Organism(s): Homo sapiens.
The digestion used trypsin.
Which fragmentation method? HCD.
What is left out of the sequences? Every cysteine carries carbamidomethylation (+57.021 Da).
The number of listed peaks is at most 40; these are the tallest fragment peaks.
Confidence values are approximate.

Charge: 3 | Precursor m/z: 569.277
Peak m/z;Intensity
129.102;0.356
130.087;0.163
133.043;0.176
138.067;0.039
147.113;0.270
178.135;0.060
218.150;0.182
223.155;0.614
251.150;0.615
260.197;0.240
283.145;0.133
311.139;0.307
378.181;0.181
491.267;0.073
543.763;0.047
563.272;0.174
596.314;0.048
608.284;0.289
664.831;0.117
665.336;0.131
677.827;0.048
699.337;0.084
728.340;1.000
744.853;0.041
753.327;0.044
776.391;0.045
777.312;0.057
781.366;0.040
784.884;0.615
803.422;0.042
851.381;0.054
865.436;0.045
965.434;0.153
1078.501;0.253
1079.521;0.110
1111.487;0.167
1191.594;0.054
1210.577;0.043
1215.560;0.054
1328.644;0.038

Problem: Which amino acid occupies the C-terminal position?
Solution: Lysine [K].

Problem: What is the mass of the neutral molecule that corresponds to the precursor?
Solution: M = (m/z − 1.00728) × 3 = 1704.809 Da.

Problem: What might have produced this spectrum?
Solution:
* HLTSRPYACELCAK | 0.99

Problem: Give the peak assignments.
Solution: 147.113 -> y1, 218.150 -> y2, 378.181 -> y3, 491.267 -> y4, 851.381 -> y7, 1111.487 -> y9, 677.827 -> y11^2+, 728.340 -> y12^2+, 784.884 -> y13^2+, 251.150 -> b2, 543.763 -> b9^2+, 1215.560 -> b10, 608.284 -> b10^2+, 1328.644 -> b11, 664.831 -> b11^2+, 744.853 -> b12^2+, 129.102 -> y1-H2O, 130.087 -> y1-NH3, 223.155 -> a2, 563.272 -> prec-H2O^3+, 133.043 -> imm(C(cam)), 665.336 -> b11^2+ iso1

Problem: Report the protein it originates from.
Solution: Zinc finger and BTB domain-containing protein 38 (ZBTB38, Q8NAP3), residues 1004 to 1017.

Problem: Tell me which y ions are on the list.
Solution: y1, y2, y3, y4, y7, y9, y11, y12 and y13.

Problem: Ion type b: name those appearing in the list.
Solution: b2, b9, b10, b11 and b12.